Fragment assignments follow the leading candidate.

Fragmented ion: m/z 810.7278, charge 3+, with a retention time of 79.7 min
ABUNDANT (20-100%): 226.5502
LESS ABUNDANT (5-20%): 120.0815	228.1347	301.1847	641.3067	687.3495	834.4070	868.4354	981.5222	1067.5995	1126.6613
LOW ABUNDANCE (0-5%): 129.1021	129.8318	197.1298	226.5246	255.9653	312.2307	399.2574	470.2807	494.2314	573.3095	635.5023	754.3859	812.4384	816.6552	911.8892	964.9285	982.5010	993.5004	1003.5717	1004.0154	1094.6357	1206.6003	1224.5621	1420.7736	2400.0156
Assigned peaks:
* 301.1847 = y3 +GPK
* 573.3095 = y6 +SNA
* 687.3495 = y7 +N
* 834.4070 = y8 +F
* 494.2314 = b4
* 641.3067 = b5 +F
* 754.3859 = b6 +I
* 868.4354 = b7 +N
* 981.5222 = b8 +I
* 129.1021 = y1-H2O
* 120.0815 = imm(F)
Potential peptides:
  HNLEFINILNDDGTFNSNAGPK: probable
Modified residues: none
Calculated monoisotopic mass: 2429.1612 Da
Share of listed intensity explained: 27%
Bonds covered: 9 of 21
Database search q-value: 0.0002
Source protein: valine--tRNA ligase (FOMPIDRAFT_1153714, S8DM94)
Order not shown by the fragments: H1-E4, L9-T14, S17-A19, G20-K22

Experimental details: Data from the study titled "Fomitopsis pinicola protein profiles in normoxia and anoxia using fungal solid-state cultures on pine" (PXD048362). Species: Fomitopsis pinicola. The protein sample was treated with trypsin for digestion. MS/MS acquired on Orbitrap Exploris 480.